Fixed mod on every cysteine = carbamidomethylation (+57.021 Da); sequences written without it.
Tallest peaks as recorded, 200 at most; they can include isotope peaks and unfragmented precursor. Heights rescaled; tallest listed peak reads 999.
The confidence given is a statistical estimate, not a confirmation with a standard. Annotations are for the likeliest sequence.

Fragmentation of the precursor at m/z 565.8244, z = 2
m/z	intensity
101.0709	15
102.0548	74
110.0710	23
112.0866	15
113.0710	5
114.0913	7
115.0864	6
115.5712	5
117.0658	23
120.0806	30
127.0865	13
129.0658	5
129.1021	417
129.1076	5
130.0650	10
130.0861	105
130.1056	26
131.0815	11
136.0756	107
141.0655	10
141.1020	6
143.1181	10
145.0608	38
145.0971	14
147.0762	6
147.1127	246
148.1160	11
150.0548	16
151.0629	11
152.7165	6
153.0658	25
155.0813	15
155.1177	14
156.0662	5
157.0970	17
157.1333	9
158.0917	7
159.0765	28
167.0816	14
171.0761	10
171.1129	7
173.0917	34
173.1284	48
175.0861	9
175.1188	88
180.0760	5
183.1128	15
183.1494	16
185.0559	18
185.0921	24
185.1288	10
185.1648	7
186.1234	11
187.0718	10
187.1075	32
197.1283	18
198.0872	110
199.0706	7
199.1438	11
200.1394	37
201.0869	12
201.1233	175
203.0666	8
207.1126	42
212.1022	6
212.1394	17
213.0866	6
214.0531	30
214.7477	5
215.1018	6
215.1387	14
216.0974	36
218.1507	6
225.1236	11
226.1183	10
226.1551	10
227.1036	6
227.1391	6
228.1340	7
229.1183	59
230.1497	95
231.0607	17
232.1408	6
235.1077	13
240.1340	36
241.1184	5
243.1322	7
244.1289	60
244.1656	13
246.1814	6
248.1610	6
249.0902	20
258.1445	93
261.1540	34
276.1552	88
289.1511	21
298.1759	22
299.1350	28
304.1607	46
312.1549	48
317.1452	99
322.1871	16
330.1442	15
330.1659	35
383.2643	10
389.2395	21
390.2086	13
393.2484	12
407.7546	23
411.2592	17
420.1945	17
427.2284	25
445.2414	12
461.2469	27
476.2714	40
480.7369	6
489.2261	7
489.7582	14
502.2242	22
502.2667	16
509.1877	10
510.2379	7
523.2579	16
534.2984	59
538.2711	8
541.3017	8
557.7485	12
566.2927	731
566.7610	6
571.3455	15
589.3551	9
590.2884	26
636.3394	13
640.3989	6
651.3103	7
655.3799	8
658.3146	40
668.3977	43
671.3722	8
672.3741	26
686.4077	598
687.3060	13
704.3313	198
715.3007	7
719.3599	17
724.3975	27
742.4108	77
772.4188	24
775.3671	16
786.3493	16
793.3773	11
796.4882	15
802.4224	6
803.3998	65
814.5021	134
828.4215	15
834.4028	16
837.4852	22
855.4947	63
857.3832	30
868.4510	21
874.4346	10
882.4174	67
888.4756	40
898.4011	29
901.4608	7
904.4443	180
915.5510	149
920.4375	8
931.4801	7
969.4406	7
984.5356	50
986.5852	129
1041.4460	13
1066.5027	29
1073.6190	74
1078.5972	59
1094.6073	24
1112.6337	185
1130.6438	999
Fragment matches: 147.1127 y1, 276.1552 y2, 389.2395 y3, 476.2714 y4, 589.3551 y5, 686.4077 y6, 814.5021 y7, 407.7546 y7(2+), 915.5510 y8, 986.5852 y9, 1073.6190 y10, 145.0608 b2, 216.0974 b3, 317.1452 b4, 445.2414 b5, 655.3799 b7, 742.4108 b8, 855.4947 b9, 984.5356 b10, 129.1021 y1-H2O, 130.0861 y1-NH3, 258.1445 y2-H2O, 571.3455 y5-H2O, 668.3977 y6-H2O, 796.4882 y7-H2O, 198.0872 b3-H2O, 299.1350 b4-H2O, 427.2284 b5-H2O, 724.3975 b8-H2O, 837.4852 b9-H2O, 117.0658 a2, 289.1511 a4, 1130.6438 precursor, 298.1759 internal-PLS, 312.1549 internal-SIE-H2O, 330.1659 internal-SIE, 411.2592 internal-PLSI, 102.0548 immonium E, 148.1160 y1+i
ID: GSATKPLSIEK (high)
Modifications: none | Theoretical neutral mass: 1129.6343 Da | Precursor mass error: -0.0 ppm | Bonds covered: 10 of 10 | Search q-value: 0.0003 | Order taken from the database: none

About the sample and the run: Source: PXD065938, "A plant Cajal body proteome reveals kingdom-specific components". Sample from Nicotiana benthamiana. The sample: material: leaf nuclear fractions and isolated Cajal bodies; extract: fluorescence-activated sorted nuclei and particles, crosslink reversed; method: label-free, Orbitrap Exploris 480, top20 HCD; pooled peak list. Digestion enzyme: trypsin. Fragment m/z values are singly charged equivalents where a charge could be assigned, and as recorded otherwise.